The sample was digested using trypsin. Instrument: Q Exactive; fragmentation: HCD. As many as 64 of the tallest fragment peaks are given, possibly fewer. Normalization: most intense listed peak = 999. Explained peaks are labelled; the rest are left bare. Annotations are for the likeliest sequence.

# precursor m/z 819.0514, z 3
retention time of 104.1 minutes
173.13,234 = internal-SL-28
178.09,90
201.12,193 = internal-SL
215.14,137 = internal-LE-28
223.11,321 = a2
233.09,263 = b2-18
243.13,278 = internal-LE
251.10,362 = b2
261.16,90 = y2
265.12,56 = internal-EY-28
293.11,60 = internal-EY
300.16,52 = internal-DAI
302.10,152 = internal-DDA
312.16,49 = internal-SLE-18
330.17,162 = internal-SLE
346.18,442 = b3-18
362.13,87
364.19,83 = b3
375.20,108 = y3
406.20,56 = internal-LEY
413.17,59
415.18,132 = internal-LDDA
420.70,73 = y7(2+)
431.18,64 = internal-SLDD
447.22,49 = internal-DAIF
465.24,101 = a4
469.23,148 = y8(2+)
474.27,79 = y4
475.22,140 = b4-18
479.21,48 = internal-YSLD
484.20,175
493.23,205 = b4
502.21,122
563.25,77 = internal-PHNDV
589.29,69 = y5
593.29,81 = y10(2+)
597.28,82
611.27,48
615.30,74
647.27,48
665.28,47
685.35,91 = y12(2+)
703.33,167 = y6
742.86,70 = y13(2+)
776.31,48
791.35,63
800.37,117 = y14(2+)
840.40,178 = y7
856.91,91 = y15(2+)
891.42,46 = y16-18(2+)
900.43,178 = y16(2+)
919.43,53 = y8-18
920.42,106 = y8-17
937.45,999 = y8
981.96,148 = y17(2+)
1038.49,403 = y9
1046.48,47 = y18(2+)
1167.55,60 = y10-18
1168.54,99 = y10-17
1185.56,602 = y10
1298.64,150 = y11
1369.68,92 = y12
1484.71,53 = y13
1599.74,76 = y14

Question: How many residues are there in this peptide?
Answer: It has 21 residues.

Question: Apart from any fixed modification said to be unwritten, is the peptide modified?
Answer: No modification to report.

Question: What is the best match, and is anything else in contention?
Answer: YSLEYSLDDAIFTPHNDVNNK (99%)

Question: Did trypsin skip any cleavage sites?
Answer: Missed sites: 0.

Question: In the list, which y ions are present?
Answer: y2, y3, y4, y5, y6, y7, y8, y9, y10, y11, y12, y13, y14, y15, y16, y17 and y18.